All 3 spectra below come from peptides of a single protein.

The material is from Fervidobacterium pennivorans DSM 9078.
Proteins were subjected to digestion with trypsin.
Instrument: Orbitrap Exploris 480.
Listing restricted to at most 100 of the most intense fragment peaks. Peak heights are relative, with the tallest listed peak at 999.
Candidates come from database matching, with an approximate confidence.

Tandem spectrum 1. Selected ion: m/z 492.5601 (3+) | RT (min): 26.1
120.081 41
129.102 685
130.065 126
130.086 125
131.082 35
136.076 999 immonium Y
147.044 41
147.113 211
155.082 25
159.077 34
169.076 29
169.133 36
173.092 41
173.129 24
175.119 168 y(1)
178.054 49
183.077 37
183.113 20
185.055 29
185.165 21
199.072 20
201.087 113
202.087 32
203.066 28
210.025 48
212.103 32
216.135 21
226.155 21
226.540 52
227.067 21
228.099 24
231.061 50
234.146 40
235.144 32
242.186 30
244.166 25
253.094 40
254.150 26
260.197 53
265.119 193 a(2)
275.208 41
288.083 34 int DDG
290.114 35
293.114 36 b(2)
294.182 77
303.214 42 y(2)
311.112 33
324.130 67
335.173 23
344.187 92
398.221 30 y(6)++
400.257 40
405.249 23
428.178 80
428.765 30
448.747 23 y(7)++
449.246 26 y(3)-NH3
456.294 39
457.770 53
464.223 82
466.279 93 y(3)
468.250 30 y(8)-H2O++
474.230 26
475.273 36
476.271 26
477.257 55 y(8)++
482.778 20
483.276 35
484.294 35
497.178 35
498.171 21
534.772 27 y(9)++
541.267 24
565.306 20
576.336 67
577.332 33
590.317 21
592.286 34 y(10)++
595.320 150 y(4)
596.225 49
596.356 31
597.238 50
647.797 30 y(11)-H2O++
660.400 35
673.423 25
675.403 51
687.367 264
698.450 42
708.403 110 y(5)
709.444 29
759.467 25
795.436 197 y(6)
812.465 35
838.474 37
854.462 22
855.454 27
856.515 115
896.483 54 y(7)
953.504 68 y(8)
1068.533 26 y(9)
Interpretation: YEDDGTSLEYKR (confidence 99%)

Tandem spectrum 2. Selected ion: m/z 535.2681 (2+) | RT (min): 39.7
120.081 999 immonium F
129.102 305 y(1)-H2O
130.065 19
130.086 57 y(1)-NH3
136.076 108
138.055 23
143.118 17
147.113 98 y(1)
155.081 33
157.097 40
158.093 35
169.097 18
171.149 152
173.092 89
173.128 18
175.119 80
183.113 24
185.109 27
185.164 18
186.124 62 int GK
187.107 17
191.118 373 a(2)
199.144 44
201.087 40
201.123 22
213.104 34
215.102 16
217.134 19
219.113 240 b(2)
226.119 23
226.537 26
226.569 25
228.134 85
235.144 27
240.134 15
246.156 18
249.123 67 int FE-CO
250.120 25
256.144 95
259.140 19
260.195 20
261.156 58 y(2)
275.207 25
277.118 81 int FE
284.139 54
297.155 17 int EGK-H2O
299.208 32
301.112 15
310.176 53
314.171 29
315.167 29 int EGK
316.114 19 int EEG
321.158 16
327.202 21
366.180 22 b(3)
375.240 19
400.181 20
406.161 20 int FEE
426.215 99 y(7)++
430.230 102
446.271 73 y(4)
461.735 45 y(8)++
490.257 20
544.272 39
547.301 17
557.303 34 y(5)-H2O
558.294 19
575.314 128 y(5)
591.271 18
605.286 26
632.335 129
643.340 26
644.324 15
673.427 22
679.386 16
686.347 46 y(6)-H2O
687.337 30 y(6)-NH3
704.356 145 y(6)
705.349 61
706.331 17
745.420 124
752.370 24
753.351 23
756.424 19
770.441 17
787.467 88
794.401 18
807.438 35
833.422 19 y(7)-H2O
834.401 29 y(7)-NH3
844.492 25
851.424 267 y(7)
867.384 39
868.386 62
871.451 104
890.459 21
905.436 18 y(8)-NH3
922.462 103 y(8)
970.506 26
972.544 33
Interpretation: FAFEEGKNK (confidence 99%)

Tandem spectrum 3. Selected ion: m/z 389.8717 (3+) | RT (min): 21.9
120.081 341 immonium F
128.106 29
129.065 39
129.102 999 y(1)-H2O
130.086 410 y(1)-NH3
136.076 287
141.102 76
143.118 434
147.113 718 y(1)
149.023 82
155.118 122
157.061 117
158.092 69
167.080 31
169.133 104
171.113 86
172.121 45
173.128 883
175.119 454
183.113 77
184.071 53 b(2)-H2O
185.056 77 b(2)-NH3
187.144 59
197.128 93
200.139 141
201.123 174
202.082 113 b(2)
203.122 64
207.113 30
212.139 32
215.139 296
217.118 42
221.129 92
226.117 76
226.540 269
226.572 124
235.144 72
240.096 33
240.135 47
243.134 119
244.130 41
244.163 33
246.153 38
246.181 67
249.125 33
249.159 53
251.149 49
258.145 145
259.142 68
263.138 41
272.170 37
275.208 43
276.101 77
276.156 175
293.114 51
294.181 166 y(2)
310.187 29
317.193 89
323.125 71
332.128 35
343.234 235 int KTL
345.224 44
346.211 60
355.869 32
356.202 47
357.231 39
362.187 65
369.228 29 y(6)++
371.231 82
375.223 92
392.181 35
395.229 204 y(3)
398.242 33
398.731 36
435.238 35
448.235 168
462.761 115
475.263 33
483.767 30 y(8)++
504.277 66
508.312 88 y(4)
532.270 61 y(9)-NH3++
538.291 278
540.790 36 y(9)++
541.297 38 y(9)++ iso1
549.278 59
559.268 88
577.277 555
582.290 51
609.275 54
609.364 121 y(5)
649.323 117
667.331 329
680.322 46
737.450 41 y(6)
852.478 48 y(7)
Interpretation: SNNDKTLTFK (confidence 99%)

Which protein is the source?
Family 31 glycosyl hydrolase, alpha-glucosidase (Ferpe_1831, H9UED9).

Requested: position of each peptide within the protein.
SNNDKTLTFK (133-142), FAFEEGKNK (264-272), YEDDGTSLEYKR (651-662).

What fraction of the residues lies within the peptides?
Together they cover 31 out of 722 residues (4%).